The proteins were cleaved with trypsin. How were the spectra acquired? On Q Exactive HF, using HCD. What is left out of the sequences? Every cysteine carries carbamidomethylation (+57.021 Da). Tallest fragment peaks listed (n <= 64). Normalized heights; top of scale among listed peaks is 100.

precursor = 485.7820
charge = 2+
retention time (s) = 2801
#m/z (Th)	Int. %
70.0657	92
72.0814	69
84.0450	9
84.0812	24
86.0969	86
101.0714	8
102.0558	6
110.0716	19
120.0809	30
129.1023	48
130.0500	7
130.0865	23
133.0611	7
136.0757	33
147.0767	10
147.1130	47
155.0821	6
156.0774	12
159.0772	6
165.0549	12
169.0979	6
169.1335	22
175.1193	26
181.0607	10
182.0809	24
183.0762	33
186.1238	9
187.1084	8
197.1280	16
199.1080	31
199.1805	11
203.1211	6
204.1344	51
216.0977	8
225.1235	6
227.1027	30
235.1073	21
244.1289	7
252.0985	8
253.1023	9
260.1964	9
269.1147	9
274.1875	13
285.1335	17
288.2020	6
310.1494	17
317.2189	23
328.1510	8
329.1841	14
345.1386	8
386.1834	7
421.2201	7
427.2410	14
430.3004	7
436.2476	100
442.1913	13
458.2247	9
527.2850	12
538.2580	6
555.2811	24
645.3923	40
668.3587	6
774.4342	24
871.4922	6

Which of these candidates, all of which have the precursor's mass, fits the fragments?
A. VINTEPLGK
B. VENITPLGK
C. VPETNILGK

C, that is, VPETNILGK.

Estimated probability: 0.99
Annotated peaks:
y8 2+: 436.2476
imm P: 70.0657
imm L/I: 86.0969
imm V: 72.0814
y2: 204.1344
y1-H2O: 129.1023
y1: 147.1130
y6: 645.3923
int(PE-CO): 199.1080
int(PE): 227.1027
y7: 774.4342
int(PETNI): 555.2811
imm K-NH3: 84.0812
y3: 317.2189
y1-NH3: 130.0865
a2: 169.1335
b2: 197.1280
int(TNI): 329.1841
y8-H2O 2+: 427.2410
int(PETN): 442.1913
imm E-H2O: 84.0450
y2-H2O: 186.1238
int(ETNI): 458.2247
int(TN): 216.0977
y2-NH3: 187.1084
int(PET): 328.1510
int(ETN): 345.1386
y4: 430.3004
imm E: 102.0558
y8: 871.4922
int(PETNIL): 668.3587